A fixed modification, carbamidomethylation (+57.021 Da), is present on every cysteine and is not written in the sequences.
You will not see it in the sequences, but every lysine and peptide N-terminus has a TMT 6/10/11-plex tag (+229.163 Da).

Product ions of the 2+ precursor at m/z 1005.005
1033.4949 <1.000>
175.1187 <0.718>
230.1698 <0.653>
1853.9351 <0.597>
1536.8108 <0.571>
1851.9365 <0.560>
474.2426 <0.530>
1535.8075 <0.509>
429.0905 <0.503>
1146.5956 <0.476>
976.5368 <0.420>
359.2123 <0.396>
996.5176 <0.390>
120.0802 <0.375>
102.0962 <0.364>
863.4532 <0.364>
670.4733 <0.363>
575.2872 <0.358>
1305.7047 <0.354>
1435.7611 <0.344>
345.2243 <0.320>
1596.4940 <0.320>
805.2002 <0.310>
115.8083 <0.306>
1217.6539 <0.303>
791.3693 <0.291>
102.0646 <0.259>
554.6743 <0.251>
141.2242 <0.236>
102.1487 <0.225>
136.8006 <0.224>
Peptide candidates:
1. EDTESLEIFQNEVAR | 0.99
Mods: only the fixed ones; Matched intensity: 57%; Cleavages seen: 9 of 14; Species: Rattus norvegicus; Order not fixed by the main ion series: L6-E7, F9-E12, V13-A14
Fragment annotation: 1033.4949 b7+, 175.1187 y1+, 230.1698 intact tag, 1536.8108 y13+ isotope, 474.2426 b2+, 1535.8075 y13+, 1146.5956 b8+, 976.5368 y8+, 359.2123 b1+, 120.0802 F immonium, 863.4532 y7+, 575.2872 b3+, 1305.7047 y11+, 345.2243 y3+, 791.3693 b5+

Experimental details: Organism of origin: Rattus norvegicus. Protease: trypsin. Instrument: LTQ Orbitrap Elite.